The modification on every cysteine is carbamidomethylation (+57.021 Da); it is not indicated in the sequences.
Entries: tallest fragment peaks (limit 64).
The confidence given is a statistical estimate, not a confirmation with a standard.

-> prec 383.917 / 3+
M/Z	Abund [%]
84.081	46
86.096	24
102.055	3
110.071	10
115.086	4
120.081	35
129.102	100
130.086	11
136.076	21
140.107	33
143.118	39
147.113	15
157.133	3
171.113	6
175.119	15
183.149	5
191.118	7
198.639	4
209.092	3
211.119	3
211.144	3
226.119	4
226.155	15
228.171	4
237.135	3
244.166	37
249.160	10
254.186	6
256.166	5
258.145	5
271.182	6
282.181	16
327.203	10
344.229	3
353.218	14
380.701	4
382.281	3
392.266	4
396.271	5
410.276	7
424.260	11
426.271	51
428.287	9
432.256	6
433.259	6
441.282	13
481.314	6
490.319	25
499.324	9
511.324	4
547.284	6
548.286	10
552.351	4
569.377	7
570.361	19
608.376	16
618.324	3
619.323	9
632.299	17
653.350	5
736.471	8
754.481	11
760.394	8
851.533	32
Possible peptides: {"AVKPK[Propionyl]AAK[Propionyl]PK": 0.90}
Molecular formula: C54H96N14O13 | Calculated monoisotopic mass: 1148.7281 Da | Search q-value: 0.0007 | Neutral mass: 1148.729 Da | Residues whose order the peaks leave open: A1-V2
Explained peaks: K-NH3 immonium = 84.081; y1-H2O = 129.102; y1-NH3 = 130.086; a2 = 143.118; y1 = 147.113; b2 = 171.113; y2-H2O = 226.155; y2 = 244.166; b3-NH3 = 282.181; internal K[Propionyl]AA = 327.203; b7-NH3++ = 353.218; y3-H2O = 410.276; y7++ = 426.271; y3 = 428.287; y4-H2O = 481.314; y8++ = 490.319; y4 = 499.324; internal K[Propionyl]AAK[Propionyl] = 511.324; y5 = 570.361; internal PK[Propionyl]AAK[Propionyl] = 608.376; y6 = 754.481; y7 = 851.533

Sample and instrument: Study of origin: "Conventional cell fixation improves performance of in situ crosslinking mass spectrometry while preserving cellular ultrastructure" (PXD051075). Organisms in this study: Escherichia coli and Homo sapiens. Sample details: strain: A549; material: cells; treatment: no fixation; dose: 1 mM labeling reagent; time: 30 min labeling; medium: Ham's F-12K with 10% FBS. The protease here was trypsin. The peptide ions were fragmented by HCD; the mass spectrometer was Orbitrap Eclipse.